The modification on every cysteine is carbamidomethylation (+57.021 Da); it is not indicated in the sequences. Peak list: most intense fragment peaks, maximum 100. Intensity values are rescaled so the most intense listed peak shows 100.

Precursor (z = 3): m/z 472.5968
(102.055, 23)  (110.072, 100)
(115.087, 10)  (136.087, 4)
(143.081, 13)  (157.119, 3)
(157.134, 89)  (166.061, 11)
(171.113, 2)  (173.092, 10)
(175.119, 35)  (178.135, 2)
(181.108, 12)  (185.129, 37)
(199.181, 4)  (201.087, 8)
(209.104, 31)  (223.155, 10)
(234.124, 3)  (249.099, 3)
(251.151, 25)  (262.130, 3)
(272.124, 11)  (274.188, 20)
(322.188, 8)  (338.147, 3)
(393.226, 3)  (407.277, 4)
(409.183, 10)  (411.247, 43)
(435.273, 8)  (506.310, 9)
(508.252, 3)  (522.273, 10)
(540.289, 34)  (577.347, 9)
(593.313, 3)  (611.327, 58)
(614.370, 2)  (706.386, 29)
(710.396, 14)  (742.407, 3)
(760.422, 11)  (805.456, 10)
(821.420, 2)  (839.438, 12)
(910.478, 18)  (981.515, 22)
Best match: ALLHAAEVAEHVR
How sure: 0.99
Other candidates: none found
PTMs: none
Formula: C62H102N20O18
Calculated monoisotopic mass: 1414.7681 Da
Matched intensity: 92%
Backbone bonds with an ion: 10 of 12
Observed mass: 1414.769 Da
Stretches of unproven order: A1-L2, L3-H4
Ions assigned: immonium E at 102.055; immonium H at 110.072; internal-AA-CO at 115.087; internal-AA at 143.081; a2+ at 157.134; internal-VA at 171.113; internal-AE-CO at 173.092; y1+ at 175.119; internal-HA-CO at 181.108; b2+ at 185.129; internal-AE at 201.087; internal-HA at 209.104; internal-LH-CO at 223.155; internal-LH at 251.151; internal-AAE at 272.124; y2+ at 274.188; internal-LHA at 322.188; internal-AEH at 338.147; internal-LHAA at 393.226; a4+ at 407.277; internal-HAAE at 409.183; y3+ at 411.247; b4+ at 435.273; b5+ at 506.310; y4+ at 540.289; b6+ at 577.347; y5-H2O+ at 593.313; y5+ at 611.327; b7+ at 706.386; y6+ at 710.396; b8+ at 805.456; y7+ at 839.438; y8+ at 910.478; y9+ at 981.515

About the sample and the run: The sample analysed here came from Microbacterium sp. Sample details: strain: HG3. Protein digestion was performed with trypsin. The data come from Q Exactive HF.